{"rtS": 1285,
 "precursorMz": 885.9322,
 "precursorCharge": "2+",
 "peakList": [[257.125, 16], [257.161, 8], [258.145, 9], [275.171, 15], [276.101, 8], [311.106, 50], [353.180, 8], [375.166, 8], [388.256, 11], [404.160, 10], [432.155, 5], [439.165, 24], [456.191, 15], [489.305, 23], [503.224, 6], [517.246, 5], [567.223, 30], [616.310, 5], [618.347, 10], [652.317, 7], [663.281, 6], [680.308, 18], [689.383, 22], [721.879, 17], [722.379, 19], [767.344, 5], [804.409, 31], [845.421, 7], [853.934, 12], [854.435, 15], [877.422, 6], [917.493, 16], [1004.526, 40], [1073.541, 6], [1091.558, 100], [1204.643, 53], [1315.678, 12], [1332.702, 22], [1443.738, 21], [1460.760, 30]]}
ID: YM(ox)QQLSSLDAETLQK - firm, 99%
Chemical formula: C75H123N19O28S
Mass error: -0.4 ppm
Matched intensity: 95%
Cleavages seen: 12 of 14
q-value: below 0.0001
Order taken from the database: Y1-M2, Q14-K15
Assigned peaks:
ion	m/z
y10	1091.56
y11	1204.64
b2	311.11
y9	1004.53
y7	804.41
b4	567.22
y13	1460.76
b3	439.17
y4	489.31
y12	1332.70
y6	689.38
y13-NH3	1443.74
y13-H2O^2 iso1	722.38
b5	680.31
y13-H2O^2	721.88
y8	917.49
internal QQ	257.13
y2	275.17
prec-CH4SO^2 iso1	854.44
prec-CH4SO^2	853.93
y12-NH3	1315.68
y3	388.26
y5	618.35
internal M(ox)QQ	404.16
y2-NH3	258.15
internal M(ox)Q	276.10
b3-CH4SO	375.17
y2-H2O	257.16
a5	652.32
b5-NH3	663.28
prec-NH3^2	877.42
b4-CH4SO	503.22
y10-H2O	1073.54
internal M(ox)QQL	517.25
b5-CH4SO	616.31
b6	767.34

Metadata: The protease used was trypsin. Acquired on Orbitrap Exploris 480 with HCD.